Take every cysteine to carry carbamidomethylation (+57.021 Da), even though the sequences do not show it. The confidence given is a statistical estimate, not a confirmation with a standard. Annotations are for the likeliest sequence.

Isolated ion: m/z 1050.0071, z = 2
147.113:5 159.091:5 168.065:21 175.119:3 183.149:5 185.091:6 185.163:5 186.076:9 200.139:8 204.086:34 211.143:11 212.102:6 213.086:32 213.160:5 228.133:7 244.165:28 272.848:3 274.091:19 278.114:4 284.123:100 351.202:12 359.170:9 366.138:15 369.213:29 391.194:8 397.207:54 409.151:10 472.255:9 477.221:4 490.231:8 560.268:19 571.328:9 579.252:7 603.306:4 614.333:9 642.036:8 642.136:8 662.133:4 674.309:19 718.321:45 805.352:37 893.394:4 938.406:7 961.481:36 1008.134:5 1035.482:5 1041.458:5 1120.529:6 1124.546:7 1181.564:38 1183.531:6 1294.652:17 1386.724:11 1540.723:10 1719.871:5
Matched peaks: b3 = 284.123, b4 = 397.207, internal PNFIMD = 718.321, y10 = 1181.564, b7 = 805.352, y8 = 961.481, b2 = 213.086, a4 = 369.213, y2 = 244.165, b6 = 674.309, b5 = 560.268, y11 = 1294.652, internal YNM = 409.151, internal PNFI = 472.255, internal PNF = 359.170, y4 = 490.231, internal IYN = 391.194, y9 = 1124.546, a2 = 185.091, internal PN = 212.102, y1 = 147.113, internal YN = 278.114
Suggested sequence: (+26.02)-ADAIYNMIGYPNFIMDPK
Reliability: 90%
Precursor error: +4.4 ppm; Explained intensity: 66%; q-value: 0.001; Measured neutral mass: 2098.000 Da; Residues the ladder does not order: A1-D2, P11-I14, M15-D16

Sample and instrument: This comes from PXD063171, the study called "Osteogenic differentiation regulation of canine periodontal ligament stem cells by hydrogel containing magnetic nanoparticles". The material is from Canis lupus lupus. Conditions of this sample: material: periodontal ligament stem cells. Cleaved with trypsin. The instrument was Q Exactive.